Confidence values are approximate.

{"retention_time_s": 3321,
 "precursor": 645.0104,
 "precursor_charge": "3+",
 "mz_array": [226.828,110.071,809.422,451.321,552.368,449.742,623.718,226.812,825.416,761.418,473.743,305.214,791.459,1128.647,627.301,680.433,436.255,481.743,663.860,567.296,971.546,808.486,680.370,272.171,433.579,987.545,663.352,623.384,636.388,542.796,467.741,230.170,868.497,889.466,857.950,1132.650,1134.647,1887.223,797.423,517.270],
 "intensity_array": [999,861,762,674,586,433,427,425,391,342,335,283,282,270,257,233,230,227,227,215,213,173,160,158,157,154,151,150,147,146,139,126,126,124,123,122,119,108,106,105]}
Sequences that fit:
1. (tmtpro)-MM(ox)LEHYQQTK(tmtpro) | 0.70
2. (tmtpro)-MMLEH(ox)YQQTK(tmtpro) | 0.25
The fragments leave the site open.
Assignments for the first candidate: y1 +K(tmtpro) 451.32 | y2 +T 552.37 | y3 +Q 680.43 | y4 +Q 808.49 | y5 +Y 971.55 | b1 +(tmtpro)-M 436.26 | b4 +M(ox)LE 825.42 | b5^2 +H 481.74 | b7^2 +YQ 627.30 | y4-NH3 791.46 | b4-CH4SO 761.42 | a4 797.42 | Imm-H 110.07 | whole tag 305.21

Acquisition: Enzyme: trypsin. The experiment used Orbitrap Fusion Lumos as its mass spectrometer.